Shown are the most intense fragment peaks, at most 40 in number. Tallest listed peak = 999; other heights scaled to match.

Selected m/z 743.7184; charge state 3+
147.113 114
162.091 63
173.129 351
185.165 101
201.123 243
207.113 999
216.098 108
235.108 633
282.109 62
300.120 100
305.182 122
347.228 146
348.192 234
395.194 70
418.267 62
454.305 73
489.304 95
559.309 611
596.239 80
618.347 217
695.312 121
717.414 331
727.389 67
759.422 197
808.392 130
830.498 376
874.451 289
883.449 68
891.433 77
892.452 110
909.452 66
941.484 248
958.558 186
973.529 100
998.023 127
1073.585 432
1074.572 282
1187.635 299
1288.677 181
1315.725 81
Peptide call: SFIVENSHQITVDSLPDSIK - very high
Modifications: none
Chemical formula: C98H157N25O34
Backbone bonds with an ion: 10 of 19
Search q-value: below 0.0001
From protein: Two-component system response regulator (B9G79_11315, A0A1Z3N9F3)
Location: 375-394
Order not shown by the fragments: S1-F2, V4-H8, Q9-I10, S14-L15, P16-D17, S18-I19
Ions assigned: 207.113 -> a2; 235.108 -> b2; 559.309 -> y5; 173.129 -> TV-CO internal; 874.451 -> y8; 1074.572 -> y10; 941.484 -> y17²⁺; 201.123 -> TV internal; 348.192 -> b3; 759.422 -> y7; 347.228 -> y3; 998.023 -> y18²⁺; 147.113 -> y1; 300.120 -> PDS internal; 973.529 -> y9; 1315.725 -> y12; 282.109 -> PDS-H2O internal

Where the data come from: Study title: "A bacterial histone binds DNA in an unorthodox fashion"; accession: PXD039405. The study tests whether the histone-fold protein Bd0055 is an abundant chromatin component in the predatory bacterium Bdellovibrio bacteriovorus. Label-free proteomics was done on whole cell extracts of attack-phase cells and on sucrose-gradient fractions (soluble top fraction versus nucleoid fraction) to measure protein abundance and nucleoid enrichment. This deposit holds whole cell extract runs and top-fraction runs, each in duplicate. The sample: organism: Bdellovibrio bacteriovorus; material: cells; extract: whole cell extract; method: Q Exactive, HCD, 120 min gradient. The proteins were cleaved with trypsin. Peptides were fragmented with HCD.